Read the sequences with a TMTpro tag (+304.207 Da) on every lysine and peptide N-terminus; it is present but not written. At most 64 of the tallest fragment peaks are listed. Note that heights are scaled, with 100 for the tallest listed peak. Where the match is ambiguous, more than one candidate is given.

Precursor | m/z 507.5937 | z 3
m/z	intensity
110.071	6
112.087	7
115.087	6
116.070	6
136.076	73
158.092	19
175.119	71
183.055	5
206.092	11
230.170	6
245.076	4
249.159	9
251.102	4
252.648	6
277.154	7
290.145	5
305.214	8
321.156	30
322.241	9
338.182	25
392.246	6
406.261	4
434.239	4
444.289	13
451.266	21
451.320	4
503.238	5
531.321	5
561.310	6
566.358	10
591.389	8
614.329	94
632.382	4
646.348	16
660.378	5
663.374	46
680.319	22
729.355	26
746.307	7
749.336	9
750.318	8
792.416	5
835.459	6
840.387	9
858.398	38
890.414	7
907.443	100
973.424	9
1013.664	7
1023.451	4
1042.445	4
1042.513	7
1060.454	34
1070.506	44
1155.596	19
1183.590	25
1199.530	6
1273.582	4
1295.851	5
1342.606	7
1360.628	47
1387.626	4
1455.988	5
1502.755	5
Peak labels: imm(R-NH3) (112.087), imm(Y) (136.076), y1-NH3+ (158.092), y1+ (175.119), int DE (245.076), int YL-CO (249.159), int YL (277.154), intact tag (305.214), y2-NH3+ (321.156), y2+ (338.182), y3-NH3+ (434.239), y3+ (451.266), b2-NH3+ (531.321), y4+ (614.329), b3-NH3+ (646.348), b3+ (663.374), y5+ (729.355), b4+ (792.416), y6-H2O+ (840.387), y6+ (858.398), b5-NH3+ (890.414), b5+ (907.443), y7+ (973.424), y8-H2O+ (1042.445), a6+ (1042.513), y8+ (1060.454), b6+ (1070.506), a7+ (1155.596), b7+ (1183.590)
Proposed sequence: RSDEDYLYR 99%
PTMs: only the fixed ones
Monoisotopic mass: 1519.7592 Da
Precursor mass error: +0.1 ppm
Intensity explained: 73%
Cleavages seen: 8 of 8
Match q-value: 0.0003
From protein: NADPH--cytochrome P450 reductase (Por, P37040)
Protein positions: 568-576
Measured neutral mass: 1519.759 Da
Stretches of unproven order: none

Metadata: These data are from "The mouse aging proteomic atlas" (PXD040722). The sample derives from Mus musculus. Sample conditions: strain: C57BL/6J; genotype: wild type; mixed in run: ages 6, 15, 24 and 30 months. Peptides were generated by digestion with trypsin. The instrument was Orbitrap Fusion Lumos.